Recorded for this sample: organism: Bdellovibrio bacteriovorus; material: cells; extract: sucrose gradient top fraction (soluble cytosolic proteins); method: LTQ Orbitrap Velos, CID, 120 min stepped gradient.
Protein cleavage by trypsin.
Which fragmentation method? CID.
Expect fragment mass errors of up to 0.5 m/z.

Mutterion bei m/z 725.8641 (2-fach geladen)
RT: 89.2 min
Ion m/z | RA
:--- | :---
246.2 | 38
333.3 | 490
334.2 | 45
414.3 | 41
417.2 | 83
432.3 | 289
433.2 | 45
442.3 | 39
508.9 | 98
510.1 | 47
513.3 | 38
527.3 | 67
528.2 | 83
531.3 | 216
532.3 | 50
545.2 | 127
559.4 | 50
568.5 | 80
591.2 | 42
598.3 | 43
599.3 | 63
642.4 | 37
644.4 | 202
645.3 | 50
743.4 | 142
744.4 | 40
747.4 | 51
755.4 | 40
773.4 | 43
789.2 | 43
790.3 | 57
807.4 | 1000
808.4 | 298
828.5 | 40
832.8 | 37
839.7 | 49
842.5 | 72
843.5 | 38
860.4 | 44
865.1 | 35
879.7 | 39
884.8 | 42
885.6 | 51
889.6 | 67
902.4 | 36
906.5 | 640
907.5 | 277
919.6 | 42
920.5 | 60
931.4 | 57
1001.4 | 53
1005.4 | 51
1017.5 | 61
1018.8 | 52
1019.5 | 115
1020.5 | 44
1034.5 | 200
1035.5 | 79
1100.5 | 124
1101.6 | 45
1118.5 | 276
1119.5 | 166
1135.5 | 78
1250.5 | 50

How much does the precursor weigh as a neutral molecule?
1449.714 Da, obtained as 2 × (m/z − 1.00728).

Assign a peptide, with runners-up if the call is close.
LSDTQVEM[Oxidation]VVSAR
Conf.: 99%

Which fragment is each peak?
y2 at 246.2, y3 at 333.3, y4 at 432.3, y5 at 531.3, y7 at 807.4, y8 at 906.5, y9 at 1034.5, y10 at 1135.5, y10^2 at 568.5, y11 at 1250.5, b4 at 417.2, b5 at 545.2, b6 at 644.4, b7 at 773.4, b8 at 920.5, b9 at 1019.5, b10 at 1118.5, y4-H2O at 414.3, y5-H2O at 513.3, y7-NH3 at 790.3, y9-NH3 at 1017.5, y9-H2O^2 at 508.9, b5-H2O at 527.3, b5-NH3 at 528.2, b7-H2O at 755.4, b8-H2O at 902.4, b9-H2O at 1001.4, b10-H2O at 1100.5, y4+i at 433.2, y5+i at 532.3, b6+i at 645.3, y7+i at 808.4, y8+i at 907.5, b9+i at 1020.5, y9+i at 1035.5, b10+i at 1119.5

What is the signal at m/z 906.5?
m/z 906.5 = y8; the last 8 residues (VEMVVSAR), charge 1+.